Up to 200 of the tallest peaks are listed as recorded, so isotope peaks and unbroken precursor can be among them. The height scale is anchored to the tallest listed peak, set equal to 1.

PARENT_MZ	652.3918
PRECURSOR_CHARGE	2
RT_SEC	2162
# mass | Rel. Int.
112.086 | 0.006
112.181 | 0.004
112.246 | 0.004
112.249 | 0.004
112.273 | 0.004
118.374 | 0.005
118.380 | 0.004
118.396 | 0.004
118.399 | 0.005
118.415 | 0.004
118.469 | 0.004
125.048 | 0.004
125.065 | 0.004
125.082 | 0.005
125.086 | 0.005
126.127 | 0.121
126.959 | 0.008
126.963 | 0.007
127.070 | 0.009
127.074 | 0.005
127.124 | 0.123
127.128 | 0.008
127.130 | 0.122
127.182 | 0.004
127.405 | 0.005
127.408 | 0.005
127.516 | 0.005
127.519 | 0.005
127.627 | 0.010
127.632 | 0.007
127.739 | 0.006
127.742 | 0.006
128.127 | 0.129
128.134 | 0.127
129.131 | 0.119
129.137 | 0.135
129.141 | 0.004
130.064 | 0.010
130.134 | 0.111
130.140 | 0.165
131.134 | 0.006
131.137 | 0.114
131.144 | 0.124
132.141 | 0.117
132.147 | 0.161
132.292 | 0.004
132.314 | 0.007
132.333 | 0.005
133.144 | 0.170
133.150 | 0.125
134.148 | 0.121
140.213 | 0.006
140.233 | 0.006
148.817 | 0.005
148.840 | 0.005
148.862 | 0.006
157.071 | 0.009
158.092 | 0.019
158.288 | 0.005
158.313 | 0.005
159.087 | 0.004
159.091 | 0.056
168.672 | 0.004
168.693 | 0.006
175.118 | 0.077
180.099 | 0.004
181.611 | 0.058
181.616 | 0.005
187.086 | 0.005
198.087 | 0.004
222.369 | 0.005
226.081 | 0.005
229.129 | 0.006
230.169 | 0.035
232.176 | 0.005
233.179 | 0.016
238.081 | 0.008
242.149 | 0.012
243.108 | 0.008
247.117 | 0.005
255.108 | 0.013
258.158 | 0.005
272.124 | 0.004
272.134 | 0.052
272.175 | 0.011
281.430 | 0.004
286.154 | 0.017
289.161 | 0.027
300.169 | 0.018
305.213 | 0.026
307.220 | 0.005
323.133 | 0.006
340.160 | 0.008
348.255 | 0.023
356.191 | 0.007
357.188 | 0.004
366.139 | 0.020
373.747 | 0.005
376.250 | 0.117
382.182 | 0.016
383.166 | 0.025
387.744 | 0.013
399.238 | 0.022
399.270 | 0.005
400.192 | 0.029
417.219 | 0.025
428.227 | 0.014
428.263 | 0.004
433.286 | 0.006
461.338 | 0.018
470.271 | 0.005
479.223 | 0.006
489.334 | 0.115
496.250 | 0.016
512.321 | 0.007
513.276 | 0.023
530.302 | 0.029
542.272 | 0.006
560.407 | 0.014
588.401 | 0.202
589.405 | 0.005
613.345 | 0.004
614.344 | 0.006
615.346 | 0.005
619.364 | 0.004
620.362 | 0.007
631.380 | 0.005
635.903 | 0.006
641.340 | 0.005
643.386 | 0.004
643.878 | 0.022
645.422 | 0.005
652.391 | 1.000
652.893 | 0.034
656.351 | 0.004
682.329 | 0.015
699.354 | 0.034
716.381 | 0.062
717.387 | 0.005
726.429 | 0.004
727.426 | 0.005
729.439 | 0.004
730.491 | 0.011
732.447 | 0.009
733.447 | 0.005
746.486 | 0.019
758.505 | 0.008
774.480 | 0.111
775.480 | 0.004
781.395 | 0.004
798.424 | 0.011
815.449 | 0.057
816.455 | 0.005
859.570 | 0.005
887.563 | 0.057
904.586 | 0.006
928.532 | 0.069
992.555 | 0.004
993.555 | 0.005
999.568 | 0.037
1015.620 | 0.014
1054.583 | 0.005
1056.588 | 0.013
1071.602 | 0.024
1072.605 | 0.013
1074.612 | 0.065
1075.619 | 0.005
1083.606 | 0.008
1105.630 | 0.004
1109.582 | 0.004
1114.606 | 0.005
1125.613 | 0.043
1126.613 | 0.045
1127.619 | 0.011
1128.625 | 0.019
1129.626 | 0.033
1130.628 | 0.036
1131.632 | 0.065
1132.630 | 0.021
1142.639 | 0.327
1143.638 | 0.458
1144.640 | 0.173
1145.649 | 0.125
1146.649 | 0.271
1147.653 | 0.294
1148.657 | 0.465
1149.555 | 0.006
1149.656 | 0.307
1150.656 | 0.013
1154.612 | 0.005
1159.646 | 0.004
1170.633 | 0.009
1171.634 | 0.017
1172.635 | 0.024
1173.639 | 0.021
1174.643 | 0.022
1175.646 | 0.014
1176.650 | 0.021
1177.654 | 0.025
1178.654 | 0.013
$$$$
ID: [TMTpro]-AIVWLQNR
Est. probability: 99%
Error: -3.3 ppm | Explained intensity: 54% | Bond coverage: 7 of 7 | From protein: E3 ubiquitin-protein ligase HECTD1 (HECTD1, Q9ULT8) | Position in protein: 2094-2101 | Species: Homo sapiens | Order not fixed by the main ion series: none
Labelled peaks: 175.12 (y1), 289.16 (y2), 417.22 (y3), 530.30 (y4), 716.38 (y5), 815.45 (y6), 928.53 (y7), 376.25 (b1), 489.33 (b2), 588.40 (b3), 774.48 (b4), 887.56 (b5), 1015.62 (b6), 158.09 (y1-NH3), 272.13 (y2-NH3), 400.19 (y3-NH3), 513.28 (y4-NH3), 699.35 (y5-NH3), 798.42 (y6-NH3), 348.26 (a1), 461.34 (a2), 560.41 (a3), 746.49 (a4), 859.57 (a5), 643.39 (p-H2O²⁺), 643.88 (p-NH3²⁺), 652.39 (p²⁺), 356.19 (int LQN), 399.24 (int IVW), 428.23 (int WLQ), 512.32 (int IVWL), 542.27 (int WLQN), 112.09 (R-NH3 immonium), 159.09 (W immonium), 305.21 (intact tag), 126.13 (reporter ion), 127.12 (reporter ion), 127.13 (reporter ion), 127.13 (reporter ion), 128.13 (reporter ion), 128.13 (reporter ion), 129.13 (reporter ion), 129.14 (reporter ion), 129.14 (reporter ion), 130.13 (reporter ion), 130.14 (reporter ion), 131.13 (reporter ion), 131.14 (reporter ion), 131.14 (reporter ion), 132.14 (reporter ion), 132.15 (reporter ion), 133.14 (reporter ion), 133.15 (reporter ion), 134.15 (reporter ion), 589.41 (b3 13C), 652.89 (p²⁺ 13C), 717.39 (y5 13C), 775.48 (b4 13C), 816.46 (y6 13C)

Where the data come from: The sample was prepared from Homo sapiens. Conditions of this sample: material: Merkel cell carcinoma cells. For digestion, trypsin was used. Spectra were acquired by HCD fragmentation; the instrument was Orbitrap Eclipse.